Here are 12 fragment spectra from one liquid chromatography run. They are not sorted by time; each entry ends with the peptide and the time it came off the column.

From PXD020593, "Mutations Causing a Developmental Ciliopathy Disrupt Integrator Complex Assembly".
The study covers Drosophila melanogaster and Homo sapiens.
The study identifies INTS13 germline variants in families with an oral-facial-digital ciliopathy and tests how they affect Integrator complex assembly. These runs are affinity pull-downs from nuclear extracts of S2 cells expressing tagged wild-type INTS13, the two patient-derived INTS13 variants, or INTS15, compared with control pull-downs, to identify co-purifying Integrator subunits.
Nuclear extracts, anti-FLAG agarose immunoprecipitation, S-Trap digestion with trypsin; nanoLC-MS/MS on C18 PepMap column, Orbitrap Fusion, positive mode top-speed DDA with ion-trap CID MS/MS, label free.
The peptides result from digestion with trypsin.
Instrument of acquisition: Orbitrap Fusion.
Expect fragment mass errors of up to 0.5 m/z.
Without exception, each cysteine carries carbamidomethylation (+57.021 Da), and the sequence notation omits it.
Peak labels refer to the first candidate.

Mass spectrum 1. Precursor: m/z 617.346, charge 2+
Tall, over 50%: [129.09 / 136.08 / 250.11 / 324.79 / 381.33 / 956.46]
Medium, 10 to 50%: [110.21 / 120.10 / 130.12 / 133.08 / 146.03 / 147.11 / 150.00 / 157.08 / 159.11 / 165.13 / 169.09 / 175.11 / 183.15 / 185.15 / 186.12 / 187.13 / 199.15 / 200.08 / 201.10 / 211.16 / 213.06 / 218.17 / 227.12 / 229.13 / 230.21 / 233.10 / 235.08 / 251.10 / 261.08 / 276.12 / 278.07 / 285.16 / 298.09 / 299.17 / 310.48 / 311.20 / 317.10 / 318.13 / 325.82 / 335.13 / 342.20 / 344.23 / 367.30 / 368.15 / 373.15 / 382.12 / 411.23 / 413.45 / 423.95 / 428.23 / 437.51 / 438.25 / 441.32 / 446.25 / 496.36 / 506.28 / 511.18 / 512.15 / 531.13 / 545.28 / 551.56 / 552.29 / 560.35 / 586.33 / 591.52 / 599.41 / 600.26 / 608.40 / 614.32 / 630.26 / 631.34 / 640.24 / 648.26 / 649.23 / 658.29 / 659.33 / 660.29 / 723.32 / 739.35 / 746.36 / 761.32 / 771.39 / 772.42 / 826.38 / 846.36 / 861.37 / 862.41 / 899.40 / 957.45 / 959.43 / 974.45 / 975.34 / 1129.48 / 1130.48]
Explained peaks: y1 +K = 147.11, y2 +A = 218.17, y4 +EV = 446.25, y5 +V = 545.28, y6 +L = 658.29, y9 +GQL = 956.46, b2 +NY = 278.07, b3 +G = 335.13, y1-H2O = 129.09, y2-NH3 = 201.10, y3-H2O = 299.17, y4-H2O = 428.23, b2-NH3 = 261.08, a2 = 250.11, y3 or b3-H2O = 317.10, y7 or b7-NH3 = 771.39, y8 or b8-H2O = 899.40, prec-H2O 2+ = 608.40, imm Y = 136.08, y6 13C = 659.33, y9 13C = 957.45
Potential peptides:
1. NYGQLLVEVAK, probability 99%
RT: 24.2 min

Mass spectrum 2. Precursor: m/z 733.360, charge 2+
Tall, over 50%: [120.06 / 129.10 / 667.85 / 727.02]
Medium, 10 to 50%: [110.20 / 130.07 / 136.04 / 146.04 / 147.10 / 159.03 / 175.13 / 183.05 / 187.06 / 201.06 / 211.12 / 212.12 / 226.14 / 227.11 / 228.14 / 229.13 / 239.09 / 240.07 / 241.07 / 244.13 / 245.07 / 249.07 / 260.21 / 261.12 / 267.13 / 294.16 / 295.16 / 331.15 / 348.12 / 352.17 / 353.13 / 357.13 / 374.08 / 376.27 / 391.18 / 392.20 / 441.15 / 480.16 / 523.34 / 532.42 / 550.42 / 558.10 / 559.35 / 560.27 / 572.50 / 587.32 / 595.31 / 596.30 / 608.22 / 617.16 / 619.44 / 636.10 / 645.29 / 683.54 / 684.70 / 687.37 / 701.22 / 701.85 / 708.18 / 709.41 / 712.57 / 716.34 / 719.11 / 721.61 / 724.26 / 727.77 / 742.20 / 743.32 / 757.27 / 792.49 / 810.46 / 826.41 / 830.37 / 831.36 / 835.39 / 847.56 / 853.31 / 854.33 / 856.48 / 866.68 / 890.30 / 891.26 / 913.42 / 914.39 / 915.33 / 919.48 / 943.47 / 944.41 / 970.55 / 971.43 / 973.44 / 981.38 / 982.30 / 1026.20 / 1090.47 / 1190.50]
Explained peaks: y1 +K = 147.10, y2 +N = 261.12, y5 +PIS = 558.10, y6 +S = 645.29, y7 +A = 716.34, y8 +N = 830.37, y9 +L = 943.47, y10 +F = 1090.47, y11 2+ +M(ox) = 619.44, y12 2+ +P = 667.85, b5 = 636.10, y1-H2O = 129.10, y3-NH3 = 331.15, b2-H2O = 211.12, b8-H2O = 890.30, a2 = 201.06, a5 = 608.22, y3 or a3 = 348.12, prec-H2O 2+ = 724.26, imm F = 120.06, y8 13C = 831.36, y9 13C = 944.41
Potential peptides:
1. MPM(ox)FLNASPISNK, probability 98%
RT: 24.3 min

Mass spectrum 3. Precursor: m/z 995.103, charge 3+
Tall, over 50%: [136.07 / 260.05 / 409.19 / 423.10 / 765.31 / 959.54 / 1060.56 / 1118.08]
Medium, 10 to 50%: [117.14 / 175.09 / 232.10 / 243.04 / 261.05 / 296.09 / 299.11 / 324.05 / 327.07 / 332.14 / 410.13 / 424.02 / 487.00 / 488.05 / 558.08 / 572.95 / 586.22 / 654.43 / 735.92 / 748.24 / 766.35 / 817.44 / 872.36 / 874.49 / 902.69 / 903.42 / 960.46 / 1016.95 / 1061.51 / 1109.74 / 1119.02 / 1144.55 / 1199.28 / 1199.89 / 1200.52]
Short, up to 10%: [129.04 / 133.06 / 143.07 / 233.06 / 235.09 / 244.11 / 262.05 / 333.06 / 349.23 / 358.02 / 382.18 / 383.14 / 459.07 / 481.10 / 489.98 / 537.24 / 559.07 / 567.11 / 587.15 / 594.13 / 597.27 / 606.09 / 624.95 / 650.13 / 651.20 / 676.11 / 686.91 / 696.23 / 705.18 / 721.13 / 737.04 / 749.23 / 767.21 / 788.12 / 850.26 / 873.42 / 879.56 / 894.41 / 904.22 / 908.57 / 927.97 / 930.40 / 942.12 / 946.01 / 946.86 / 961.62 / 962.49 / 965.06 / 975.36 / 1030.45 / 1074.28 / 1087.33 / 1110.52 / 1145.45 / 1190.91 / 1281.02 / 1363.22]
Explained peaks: y1 +R = 175.09, y3 +PH = 409.19, y4 +K = 537.24, y6 +PM = 765.31, y10 = 1144.55, y10 2+ = 572.95, y11 2+ +Y = 654.43, y12 2+ +Y = 735.92, y13 2+ +Y = 817.44, y14 2+ +N = 874.49, y15 2+ +G = 903.42, y17 2+ +DI = 1016.95, y18 2+ +S = 1060.56, y19 2+ +D = 1118.08, y20 2+ +Y = 1199.89, y21 2+ +Y = 1281.02, b2 +VC = 260.05, b3 +Y = 423.10, b4 +Y = 586.22, a2 = 232.10, y8 or y16 2+ = 959.54, b18 2+ or y19-NH3 2+ = 1109.74, imm Y = 136.07, y3 13C = 410.13, b3 13C = 424.02, y6 13C = 766.35, y10 13C = 1145.45
Potential peptides:
1. VCYYYDSDIGNYYYGQGHPMKPHR, probability 99%
RT: 19.2 min

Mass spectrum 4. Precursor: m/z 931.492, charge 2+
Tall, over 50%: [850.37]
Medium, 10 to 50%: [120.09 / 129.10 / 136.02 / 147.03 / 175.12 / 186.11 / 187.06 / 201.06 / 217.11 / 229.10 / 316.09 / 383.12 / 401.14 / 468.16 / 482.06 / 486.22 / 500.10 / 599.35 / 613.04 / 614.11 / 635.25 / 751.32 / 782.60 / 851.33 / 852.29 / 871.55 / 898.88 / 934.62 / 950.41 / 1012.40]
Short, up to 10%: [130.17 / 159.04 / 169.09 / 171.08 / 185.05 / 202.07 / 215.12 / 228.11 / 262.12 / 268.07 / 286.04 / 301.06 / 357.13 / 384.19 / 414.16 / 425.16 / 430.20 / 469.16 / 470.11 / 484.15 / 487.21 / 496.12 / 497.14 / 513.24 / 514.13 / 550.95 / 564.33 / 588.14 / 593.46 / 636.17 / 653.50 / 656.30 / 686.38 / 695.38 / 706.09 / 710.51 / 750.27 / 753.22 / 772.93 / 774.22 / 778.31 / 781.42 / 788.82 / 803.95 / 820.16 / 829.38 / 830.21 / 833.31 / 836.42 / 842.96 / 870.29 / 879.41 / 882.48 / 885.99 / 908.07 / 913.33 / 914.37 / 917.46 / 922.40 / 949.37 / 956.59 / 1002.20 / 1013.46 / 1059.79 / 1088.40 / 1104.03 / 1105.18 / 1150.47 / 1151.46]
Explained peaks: y1 +R = 175.12, y5 = 656.30, y6 +P = 753.22, y7 +P = 850.37, y8 +V = 949.37, y10 +SN = 1150.47, y14 2+ = 788.82, b3 +DGI = 286.04, b4 +D = 401.14, b5 +V = 500.10, b6 +V = 599.35, b9 +LSN = 913.33, b10 +V = 1012.40, y3-NH3 = 414.16, y7-NH3 = 833.31, b3-H2O = 268.07, b4-H2O = 383.12, b5-H2O = 482.06, b8-H2O = 781.42, prec-H2O 2+ = 922.40, y7 13C = 851.33, b10 13C = 1013.46
Potential peptides:
1. DGIDVVLSNVPPPQQQR, probability 99%
RT: 27.0 min

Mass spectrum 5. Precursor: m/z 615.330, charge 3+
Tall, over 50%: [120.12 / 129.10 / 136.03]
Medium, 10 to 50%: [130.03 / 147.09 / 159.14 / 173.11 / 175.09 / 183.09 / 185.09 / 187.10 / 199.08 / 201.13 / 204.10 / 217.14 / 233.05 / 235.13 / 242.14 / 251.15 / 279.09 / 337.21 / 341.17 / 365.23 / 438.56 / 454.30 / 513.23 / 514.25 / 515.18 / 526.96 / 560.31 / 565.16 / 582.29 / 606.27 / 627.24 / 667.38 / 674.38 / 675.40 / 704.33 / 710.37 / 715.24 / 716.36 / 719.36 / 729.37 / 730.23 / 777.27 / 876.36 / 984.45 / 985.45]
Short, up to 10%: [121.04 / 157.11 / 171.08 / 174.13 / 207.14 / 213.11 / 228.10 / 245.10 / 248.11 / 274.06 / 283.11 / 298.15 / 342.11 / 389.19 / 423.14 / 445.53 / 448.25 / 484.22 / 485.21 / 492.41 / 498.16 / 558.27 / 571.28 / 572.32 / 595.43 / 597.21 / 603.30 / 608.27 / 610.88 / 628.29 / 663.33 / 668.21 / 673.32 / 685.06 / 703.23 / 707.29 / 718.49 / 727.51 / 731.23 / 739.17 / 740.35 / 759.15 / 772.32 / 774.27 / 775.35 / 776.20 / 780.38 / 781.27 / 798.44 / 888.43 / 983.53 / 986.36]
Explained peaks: y1 +K = 147.09, y2 +G = 204.10, y3 +H = 341.17, y4 +L = 454.30, y4 2+ = 228.10, y5 +Q = 582.29, y6 +F = 729.37, y7 +F = 876.36, y10 2+ +FST = 606.27, b2 +YD = 279.09, b6 = 780.38, b9 2+ +STF = 558.27, y1-H2O = 129.10, y2-NH3 = 187.10, imm F = 120.12, imm Y = 136.03, y6 13C = 730.23
Potential peptides:
1. YDIKIFSTFFQLHGK, probability 99%
RT: 29.5 min

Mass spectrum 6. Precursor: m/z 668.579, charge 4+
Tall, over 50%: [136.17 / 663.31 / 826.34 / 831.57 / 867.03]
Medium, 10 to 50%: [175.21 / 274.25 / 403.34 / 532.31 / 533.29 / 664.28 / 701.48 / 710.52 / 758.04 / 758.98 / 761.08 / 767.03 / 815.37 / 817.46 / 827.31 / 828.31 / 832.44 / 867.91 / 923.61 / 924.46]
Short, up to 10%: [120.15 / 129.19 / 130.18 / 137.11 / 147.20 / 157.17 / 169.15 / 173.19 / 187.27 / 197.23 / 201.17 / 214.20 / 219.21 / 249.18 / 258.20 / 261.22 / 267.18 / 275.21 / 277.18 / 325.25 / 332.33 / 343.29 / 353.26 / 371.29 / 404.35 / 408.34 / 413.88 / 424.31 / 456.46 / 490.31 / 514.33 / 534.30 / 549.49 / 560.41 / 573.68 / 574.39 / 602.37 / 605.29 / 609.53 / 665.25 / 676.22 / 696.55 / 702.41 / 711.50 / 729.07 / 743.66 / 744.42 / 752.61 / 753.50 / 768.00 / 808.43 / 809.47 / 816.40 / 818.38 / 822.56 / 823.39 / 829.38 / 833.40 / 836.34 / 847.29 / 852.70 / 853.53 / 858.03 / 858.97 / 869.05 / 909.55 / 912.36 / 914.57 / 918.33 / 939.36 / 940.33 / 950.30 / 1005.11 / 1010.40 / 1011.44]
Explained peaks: y1 +R = 175.21, y2 +V = 274.25, y3 +E = 403.34, y4 +E = 532.31, y5 +M = 663.31, y6 +Y = 826.34, y7 +L = 939.36, b2 +GR = 214.20, b6 = 602.37, b7 +V = 701.48, b8 +N = 815.37, b12 2+ = 609.53, b14 2+ +DS = 710.52, b15 2+ +L = 767.03, b16 2+ +E = 831.57, b17 2+ +A = 867.03, b18 2+ +L = 923.61, b15-H2O 2+ = 758.04, b17-H2O 2+ = 858.03, imm F = 120.15, imm Y = 136.17, y3 13C = 404.35, y4 13C = 533.29, b7 13C = 702.41, b8 13C = 816.40, y6 13C = 827.31, y7 13C = 940.33
Potential peptides:
1. GRPFGSVNPPHADSLEALYMEEVR, probability 99%
RT: 26.0 min

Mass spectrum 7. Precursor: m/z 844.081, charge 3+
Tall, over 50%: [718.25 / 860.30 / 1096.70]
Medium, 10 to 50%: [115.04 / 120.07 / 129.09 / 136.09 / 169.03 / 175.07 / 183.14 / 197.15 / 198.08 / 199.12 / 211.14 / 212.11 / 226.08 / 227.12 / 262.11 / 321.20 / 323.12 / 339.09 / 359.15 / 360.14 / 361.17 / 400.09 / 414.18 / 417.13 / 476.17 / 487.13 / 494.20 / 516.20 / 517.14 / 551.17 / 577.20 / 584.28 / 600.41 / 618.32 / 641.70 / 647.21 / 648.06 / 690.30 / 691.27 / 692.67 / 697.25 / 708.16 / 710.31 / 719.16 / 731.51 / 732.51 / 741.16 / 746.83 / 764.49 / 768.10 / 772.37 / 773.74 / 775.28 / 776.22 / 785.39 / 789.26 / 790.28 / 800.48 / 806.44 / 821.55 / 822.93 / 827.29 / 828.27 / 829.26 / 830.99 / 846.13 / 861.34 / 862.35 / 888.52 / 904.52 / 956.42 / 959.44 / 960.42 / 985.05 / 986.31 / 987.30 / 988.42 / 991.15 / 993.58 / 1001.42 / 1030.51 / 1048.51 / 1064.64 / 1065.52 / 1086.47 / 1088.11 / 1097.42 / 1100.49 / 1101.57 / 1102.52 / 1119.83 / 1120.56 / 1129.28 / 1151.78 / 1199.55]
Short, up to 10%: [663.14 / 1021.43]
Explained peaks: y1 +R = 175.07, y2 +S = 262.11, y3 +V = 361.17, y4 +D = 476.17, y5 +T = 577.20, y6 +L = 690.30, y7 +H = 827.29, y8 +C = 987.30, y9 +I = 1100.49, y10 +V = 1199.55, y10 2+ = 600.41, y12 2+ +DM(ox) = 731.51, y16 2+ = 991.15, y18 2+ +PN = 1096.70, b2 +LP = 211.14, b3 +Q = 339.09, b6 +PNF = 697.25, b8 +QM = 956.42, b13 2+ = 772.37, imm F = 120.07, y6 13C = 691.27, y7 13C = 828.27, y8 13C = 988.42
Potential peptides:
1. LPQPNFQMLDM(ox)VICHLTDVSR, probability 95%
RT: 37.2 min

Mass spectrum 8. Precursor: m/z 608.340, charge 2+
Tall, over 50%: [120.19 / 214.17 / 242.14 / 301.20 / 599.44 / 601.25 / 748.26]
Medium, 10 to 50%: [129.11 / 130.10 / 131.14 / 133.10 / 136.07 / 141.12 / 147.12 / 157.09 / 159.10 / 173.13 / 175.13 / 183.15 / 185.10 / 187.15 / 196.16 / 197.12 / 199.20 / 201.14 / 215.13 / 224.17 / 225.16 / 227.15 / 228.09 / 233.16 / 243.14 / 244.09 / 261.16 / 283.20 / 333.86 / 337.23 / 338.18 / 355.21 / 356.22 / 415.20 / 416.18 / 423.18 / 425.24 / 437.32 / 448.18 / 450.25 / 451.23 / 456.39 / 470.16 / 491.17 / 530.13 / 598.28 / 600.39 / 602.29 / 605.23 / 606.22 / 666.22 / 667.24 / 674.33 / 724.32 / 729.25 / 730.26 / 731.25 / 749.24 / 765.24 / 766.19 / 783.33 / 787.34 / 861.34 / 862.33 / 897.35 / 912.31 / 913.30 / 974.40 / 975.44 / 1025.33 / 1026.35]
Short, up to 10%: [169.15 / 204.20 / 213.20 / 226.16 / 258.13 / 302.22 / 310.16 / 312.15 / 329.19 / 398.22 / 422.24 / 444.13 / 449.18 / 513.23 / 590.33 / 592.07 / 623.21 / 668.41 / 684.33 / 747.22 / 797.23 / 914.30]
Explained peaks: y1 +K = 147.12, y2 +G = 204.20, y3 +P = 301.20, y4 +N = 415.20, y5 +D = 530.13, y6 +A = 601.25, y7 +F = 748.26, y8 +L = 861.34, y9 +L = 974.40, b2 +QL = 242.14, b3 +L = 355.21, y1-H2O = 129.11, y4-NH3 = 398.22, y5-NH3 = 513.23, b2-H2O = 224.17, b3-H2O = 337.23, b3-NH3 = 338.18, b4-H2O = 450.25, b5-NH3 = 598.28, a2 = 214.17, prec-H2O 2+ = 599.44, imm F = 120.19, y6 13C = 602.29, y7 13C = 749.24, y8 13C = 862.33, y9 13C = 975.44
Potential peptides:
1. QLLLFADNPGK, probability 99%
RT: 25.2 min

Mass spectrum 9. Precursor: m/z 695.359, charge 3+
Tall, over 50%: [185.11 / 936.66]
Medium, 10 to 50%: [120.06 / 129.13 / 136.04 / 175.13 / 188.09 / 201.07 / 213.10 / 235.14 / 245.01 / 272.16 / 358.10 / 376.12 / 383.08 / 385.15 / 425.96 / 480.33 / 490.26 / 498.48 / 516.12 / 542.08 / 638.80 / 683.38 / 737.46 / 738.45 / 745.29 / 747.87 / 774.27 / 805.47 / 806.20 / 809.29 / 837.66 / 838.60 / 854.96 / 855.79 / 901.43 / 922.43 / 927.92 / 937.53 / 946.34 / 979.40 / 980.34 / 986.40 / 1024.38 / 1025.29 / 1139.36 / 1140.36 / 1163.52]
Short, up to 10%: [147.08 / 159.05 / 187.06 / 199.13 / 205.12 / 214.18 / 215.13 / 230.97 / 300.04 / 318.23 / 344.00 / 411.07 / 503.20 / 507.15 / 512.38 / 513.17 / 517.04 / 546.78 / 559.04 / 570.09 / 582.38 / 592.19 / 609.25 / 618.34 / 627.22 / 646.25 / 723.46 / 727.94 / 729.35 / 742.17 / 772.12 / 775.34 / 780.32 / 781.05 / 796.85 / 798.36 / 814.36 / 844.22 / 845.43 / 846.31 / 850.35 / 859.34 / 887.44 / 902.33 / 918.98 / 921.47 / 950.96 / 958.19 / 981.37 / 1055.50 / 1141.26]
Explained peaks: y1 +R = 175.13, y4 +NLN = 516.12, y6 +EE = 774.27, y7 +L = 887.44, y8 +H = 1024.38, y9 +D = 1139.36, y9 2+ = 570.09, y11 2+ +LL = 683.38, y12 2+ +E = 747.87, y13 2+ +D = 805.47, y14 2+ +V = 854.96, y15 2+ +Y = 936.66, b2 +LV = 213.10, b3 +Y = 376.12, y3-NH3 = 385.15, b3-H2O = 358.10, b7-H2O = 814.36, a2 = 185.11, y5-H2O or y10 2+ = 627.22, imm Y = 136.04, y6 13C = 775.34, y8 13C = 1025.29, y9 13C = 1140.36
Potential peptides:
1. LVYVDELLDHLEENLNR, probability 99%
RT: 35.5 min

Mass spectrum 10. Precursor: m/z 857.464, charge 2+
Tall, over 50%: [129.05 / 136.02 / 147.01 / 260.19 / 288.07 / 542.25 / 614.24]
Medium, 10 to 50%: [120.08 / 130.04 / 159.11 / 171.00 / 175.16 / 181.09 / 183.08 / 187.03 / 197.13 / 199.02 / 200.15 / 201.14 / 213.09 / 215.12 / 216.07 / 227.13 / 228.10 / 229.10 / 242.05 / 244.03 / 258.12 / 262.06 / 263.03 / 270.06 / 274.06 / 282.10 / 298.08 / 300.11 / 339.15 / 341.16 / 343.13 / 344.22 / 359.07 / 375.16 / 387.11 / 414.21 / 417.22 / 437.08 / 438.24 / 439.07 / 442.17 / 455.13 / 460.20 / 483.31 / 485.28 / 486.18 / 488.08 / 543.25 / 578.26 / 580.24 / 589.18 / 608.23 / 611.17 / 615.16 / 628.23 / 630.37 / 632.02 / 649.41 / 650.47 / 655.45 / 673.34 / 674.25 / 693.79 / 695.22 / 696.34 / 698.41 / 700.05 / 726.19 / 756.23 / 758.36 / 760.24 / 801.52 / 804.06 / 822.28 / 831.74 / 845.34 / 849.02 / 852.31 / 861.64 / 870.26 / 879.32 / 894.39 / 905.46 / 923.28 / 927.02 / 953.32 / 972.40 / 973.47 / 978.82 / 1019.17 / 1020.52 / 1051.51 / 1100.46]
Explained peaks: y1 +K = 147.01, y5 = 542.25, y6 +M = 673.34, y7 +S = 760.24, y9 +IV = 972.40, y10 +Q = 1100.46, b3 +(ac)-SSA = 288.07, b4 +V = 387.11, b6 +NI = 614.24, y1-H2O = 129.05, b2-H2O = 199.02, b3-H2O = 270.06, a3 = 260.19, y5 13C = 543.25, b6 13C = 615.16, y6 13C = 674.25
Potential peptides:
1. (ac)-SSAVNIQIVSMPNLAK, probability 99%
RT: 33.8 min

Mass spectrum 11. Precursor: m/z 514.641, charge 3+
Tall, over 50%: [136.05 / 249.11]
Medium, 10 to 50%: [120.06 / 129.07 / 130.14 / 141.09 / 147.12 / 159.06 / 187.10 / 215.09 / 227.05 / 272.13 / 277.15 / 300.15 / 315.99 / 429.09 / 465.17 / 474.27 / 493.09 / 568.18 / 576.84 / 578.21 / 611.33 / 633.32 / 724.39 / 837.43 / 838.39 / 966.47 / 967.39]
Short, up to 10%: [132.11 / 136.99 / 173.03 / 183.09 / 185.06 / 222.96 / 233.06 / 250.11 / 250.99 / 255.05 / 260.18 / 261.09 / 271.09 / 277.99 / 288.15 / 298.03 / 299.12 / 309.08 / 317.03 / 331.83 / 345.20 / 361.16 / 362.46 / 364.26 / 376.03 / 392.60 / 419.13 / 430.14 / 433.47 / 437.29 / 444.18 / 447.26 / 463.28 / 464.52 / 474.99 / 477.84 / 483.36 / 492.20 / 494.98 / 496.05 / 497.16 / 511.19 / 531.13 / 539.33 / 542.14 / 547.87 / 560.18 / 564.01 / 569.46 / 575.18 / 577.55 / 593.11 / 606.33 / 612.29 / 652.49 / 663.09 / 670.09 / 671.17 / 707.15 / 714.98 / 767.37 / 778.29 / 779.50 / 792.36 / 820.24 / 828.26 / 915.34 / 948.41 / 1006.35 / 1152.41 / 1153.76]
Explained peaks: y1 +K = 147.12, y2 +I = 260.18, y3 +T = 361.16, y4 +L = 474.27, y5 +H = 611.33, y6 +L = 724.39, y7 +I = 837.43, y8 +E = 966.47, y9 2+ +W = 576.84, y11 2+ +YL = 714.98, b2 +LY = 277.15, y1-H2O = 129.07, a2 = 249.11, imm Y = 136.05, imm W = 159.06, y5 13C = 612.29, y7 13C = 838.39, y8 13C = 967.39
Potential peptides:
1. LYLWEILHLTIK, probability 99%
RT: 35.0 min

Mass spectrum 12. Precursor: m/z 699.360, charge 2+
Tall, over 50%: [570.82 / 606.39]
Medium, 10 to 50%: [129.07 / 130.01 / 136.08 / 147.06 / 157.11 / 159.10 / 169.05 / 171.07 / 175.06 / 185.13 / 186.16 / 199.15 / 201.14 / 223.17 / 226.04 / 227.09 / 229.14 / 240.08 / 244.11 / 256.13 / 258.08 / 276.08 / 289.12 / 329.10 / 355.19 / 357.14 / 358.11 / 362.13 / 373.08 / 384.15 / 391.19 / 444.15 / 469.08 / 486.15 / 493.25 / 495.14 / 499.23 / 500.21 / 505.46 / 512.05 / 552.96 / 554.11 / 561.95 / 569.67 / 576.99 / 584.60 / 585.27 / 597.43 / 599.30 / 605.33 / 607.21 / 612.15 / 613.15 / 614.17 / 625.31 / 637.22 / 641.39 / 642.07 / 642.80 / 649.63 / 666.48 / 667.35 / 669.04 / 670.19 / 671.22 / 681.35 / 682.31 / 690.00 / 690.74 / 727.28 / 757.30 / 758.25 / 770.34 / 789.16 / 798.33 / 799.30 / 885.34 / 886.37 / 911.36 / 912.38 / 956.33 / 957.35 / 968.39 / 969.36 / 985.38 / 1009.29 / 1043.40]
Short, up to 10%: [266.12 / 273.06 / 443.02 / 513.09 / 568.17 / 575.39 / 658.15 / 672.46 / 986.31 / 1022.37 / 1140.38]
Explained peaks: y1 +R = 175.06, y3 +GG = 289.12, y5 +PL = 499.23, y7 +GN = 670.19, y8 +S = 757.30, y9 +Q = 885.34, y10 +A = 956.33, y11 +S = 1043.40, y12 +P = 1140.38, y12 2+ = 570.82, b2 +LG = 171.07, b3 +S = 258.08, b4 +P = 355.19, y4-H2O = 384.15, y13-H2O 2+ = 605.33, b3-H2O = 240.08, b6-H2O = 495.14, y5 13C = 500.21, y7 13C = 671.22, y8 13C = 758.25, y9 13C = 886.37, y10 13C = 957.35
Potential peptides:
1. LGSPSAQSGNPLGGR, probability 99%
RT: 15.6 min